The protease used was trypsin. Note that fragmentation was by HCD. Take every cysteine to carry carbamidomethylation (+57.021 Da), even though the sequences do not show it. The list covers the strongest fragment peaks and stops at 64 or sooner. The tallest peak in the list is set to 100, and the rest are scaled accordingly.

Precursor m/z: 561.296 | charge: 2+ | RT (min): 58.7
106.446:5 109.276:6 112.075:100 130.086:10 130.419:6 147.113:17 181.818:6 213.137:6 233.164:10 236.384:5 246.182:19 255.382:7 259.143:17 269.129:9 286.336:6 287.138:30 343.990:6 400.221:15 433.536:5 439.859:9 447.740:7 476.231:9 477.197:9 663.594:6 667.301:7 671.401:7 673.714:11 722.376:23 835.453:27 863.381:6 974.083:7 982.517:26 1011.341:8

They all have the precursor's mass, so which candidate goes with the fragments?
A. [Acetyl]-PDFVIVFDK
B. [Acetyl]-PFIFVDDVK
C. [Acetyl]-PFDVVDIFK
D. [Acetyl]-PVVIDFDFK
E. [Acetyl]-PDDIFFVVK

Candidate B: [Acetyl]-PFIFVDDVK. The b and y ions that match come to 2 for A, 8 for B, 4 for C, 2 for D and 3 for E.

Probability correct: 99%
Labelled peaks:
y1 +K 147.113
y2 +V 246.182
y4 +DD 476.231
y6 +FV 722.376
y7 +I 835.453
y8 +F 982.517
b2 +[Acetyl]-PF 287.138
b3 +I 400.221
y1-NH3 130.086
b2-H2O 269.129
a1 112.075
a2 259.143
int. FVDD 477.197